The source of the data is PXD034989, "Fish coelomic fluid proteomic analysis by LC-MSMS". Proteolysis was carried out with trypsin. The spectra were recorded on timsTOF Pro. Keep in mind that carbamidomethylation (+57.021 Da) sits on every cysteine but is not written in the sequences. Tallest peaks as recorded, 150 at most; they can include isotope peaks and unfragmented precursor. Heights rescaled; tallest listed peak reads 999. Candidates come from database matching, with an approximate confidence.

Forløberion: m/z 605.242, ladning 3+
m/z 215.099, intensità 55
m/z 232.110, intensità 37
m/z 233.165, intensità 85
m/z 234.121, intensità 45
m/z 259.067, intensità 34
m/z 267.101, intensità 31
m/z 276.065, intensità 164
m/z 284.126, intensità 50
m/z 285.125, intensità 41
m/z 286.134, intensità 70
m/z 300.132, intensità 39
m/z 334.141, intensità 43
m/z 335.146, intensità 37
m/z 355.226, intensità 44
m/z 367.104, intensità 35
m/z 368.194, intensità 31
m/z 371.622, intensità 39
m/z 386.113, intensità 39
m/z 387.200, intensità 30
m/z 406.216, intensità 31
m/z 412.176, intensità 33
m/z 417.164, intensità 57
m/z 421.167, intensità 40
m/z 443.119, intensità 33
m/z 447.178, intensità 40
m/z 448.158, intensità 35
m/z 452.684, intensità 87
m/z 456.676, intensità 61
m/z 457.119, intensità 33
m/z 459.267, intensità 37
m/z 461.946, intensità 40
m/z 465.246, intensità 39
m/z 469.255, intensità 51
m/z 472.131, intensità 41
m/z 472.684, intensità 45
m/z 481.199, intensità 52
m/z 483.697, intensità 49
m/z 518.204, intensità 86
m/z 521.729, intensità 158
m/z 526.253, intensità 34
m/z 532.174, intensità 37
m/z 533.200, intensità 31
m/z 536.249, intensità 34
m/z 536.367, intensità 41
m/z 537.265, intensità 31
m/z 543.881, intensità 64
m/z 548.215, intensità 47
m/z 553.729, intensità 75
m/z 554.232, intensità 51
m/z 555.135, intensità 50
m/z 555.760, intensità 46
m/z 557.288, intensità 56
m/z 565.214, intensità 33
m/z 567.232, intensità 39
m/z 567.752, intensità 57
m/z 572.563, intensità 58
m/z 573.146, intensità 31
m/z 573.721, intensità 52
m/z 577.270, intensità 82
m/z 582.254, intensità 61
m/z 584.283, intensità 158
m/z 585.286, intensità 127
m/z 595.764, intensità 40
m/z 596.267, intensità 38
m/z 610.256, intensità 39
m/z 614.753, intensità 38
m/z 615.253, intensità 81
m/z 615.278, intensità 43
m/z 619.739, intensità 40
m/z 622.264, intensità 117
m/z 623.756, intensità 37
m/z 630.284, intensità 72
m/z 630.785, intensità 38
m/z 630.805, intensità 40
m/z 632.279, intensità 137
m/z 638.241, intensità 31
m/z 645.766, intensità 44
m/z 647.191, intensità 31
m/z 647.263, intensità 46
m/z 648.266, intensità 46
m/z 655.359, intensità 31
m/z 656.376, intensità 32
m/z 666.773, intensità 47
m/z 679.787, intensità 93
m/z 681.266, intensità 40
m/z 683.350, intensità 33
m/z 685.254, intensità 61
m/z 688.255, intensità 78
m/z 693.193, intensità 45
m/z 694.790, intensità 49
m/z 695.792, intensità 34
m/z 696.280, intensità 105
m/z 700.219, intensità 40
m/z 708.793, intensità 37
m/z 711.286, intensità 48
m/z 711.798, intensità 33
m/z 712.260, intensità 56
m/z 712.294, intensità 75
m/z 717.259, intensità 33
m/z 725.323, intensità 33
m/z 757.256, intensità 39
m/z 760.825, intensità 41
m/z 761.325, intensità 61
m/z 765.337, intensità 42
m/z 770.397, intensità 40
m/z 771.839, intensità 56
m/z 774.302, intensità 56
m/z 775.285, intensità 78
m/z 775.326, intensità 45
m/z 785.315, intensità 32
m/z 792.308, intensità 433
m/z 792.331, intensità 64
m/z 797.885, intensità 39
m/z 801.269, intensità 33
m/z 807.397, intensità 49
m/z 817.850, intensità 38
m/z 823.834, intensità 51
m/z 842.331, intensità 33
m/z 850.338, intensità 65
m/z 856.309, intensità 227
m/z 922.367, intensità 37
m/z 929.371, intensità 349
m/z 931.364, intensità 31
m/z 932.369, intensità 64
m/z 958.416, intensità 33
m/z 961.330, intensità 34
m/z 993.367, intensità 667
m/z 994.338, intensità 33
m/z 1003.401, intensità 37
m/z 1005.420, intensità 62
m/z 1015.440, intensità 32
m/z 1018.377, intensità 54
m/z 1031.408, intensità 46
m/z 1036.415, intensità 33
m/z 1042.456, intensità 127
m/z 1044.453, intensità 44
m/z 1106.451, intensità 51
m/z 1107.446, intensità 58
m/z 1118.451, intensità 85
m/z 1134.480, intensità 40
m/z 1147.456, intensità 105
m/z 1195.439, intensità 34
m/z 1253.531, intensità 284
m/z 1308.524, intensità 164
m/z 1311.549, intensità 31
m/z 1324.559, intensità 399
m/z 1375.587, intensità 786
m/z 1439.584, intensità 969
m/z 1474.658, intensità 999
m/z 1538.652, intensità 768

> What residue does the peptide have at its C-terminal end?
K, that is, lysine.

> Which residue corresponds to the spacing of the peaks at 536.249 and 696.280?
The gap is 160.031, which matches cysteine (C) with carbamidomethylation, residue mass 160.031.

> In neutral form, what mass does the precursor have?
Multiplying (m/z − 1.00728) by 3 gives a neutral mass of 1812.704 Da.

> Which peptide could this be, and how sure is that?
DCVDAFLHCCNQM[+15.9949]K (prob. 99%)

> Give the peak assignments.
y4	536.249
y5	696.280
y6	856.309
y7	993.367
y8	1106.451
y8^2+	553.729
y9	1253.531
y10	1324.559
y11	1439.584
y12	1538.652
b2	276.065
b8	958.416
y5-CH4SO	632.279
y6-CH4SO	792.308
y7-CH4SO	929.371
y8-CH4SO	1042.456
y8-CH4SO^2+	521.729
y11-CH4SO	1375.587
y11-H2O^2+	711.286
y12-CH4SO	1474.658
y12-H2O^2+	760.825
int. DAF	334.141
int. AFLH	469.255
y8^2+ iso1	554.232
y12-H2O^2+ iso1	761.325
y8 iso1	1107.446

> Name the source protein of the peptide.
Complement C3-like (LOC113097363, A0A6P6PBH0, Carassius auratus), residues 710 to 723 (not unique: other genes encoding it, 16).

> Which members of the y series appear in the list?
y4, y5, y6, y7, y8, y9, y10, y11 and y12.

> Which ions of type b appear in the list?
b2 and b8.